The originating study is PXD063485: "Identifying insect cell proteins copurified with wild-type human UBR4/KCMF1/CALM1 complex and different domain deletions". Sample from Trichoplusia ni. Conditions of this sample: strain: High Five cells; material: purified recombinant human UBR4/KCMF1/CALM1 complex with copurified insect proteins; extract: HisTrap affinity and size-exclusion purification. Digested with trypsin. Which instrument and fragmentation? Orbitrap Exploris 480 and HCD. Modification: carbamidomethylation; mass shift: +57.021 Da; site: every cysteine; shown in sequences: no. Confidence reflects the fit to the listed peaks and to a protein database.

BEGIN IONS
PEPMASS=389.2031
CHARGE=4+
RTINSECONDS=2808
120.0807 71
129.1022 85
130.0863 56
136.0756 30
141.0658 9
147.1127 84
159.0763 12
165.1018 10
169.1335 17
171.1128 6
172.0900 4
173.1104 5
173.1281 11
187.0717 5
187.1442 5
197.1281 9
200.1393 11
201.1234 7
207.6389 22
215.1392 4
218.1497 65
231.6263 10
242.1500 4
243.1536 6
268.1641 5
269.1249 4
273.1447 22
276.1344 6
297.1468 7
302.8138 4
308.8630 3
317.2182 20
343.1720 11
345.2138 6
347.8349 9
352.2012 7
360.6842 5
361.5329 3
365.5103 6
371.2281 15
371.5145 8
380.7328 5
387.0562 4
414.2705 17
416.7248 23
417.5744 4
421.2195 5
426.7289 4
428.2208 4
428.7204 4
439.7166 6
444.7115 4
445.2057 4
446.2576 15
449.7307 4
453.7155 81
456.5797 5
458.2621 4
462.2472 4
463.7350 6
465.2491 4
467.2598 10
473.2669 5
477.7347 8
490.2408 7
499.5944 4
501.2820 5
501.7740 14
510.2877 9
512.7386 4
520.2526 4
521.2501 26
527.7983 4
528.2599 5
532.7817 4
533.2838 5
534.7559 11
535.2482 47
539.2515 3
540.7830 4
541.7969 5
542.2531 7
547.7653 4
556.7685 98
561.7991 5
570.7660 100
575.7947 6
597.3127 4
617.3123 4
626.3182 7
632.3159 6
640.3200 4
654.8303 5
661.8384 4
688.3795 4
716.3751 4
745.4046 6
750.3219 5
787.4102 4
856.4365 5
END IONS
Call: GERFMERYAPVAK, 0.99
Modified residues: none | Formula: C69H108N20O19S | Matched intensity: 61% | Bond coverage: 12 of 12 | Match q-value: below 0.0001 | Observed mass: 1552.783 Da | Order not fixed by the main ion series: none
Labelled peaks:
y1 +K: 147.1127
y2 +A: 218.1497
y3 +V: 317.2182
y4 +P: 414.2705
y4^2: 207.6389
y8^2: 467.2598
y9^2 +M: 532.7817
y11^3 +RF: 456.5797
y12^3 +E: 499.5944
b2 +GE: 187.0717
b3 +R: 343.1720
b3^2: 172.0900
b4 +F: 490.2408
b6 +ME: 750.3219
b7^2 +R: 453.7155
b7^3: 302.8138
b8^2 +Y: 535.2482
b9^2 +A: 570.7660
y1-18: 129.1022
y1-17: 130.0863
y2-18: 200.1393
y2-17: 201.1234
y10-18^2: 597.3127
b7-18^2: 444.7115
b7-17^2: 445.2057
a2: 159.0763
a4: 462.2472
int PV-28: 169.1335
int VA: 171.1128
int PV: 197.1281
int APV: 268.1641
int ERYA: 520.2526
imm(F): 120.0807
imm(Y): 136.0756
y9^2 M+1: 533.2838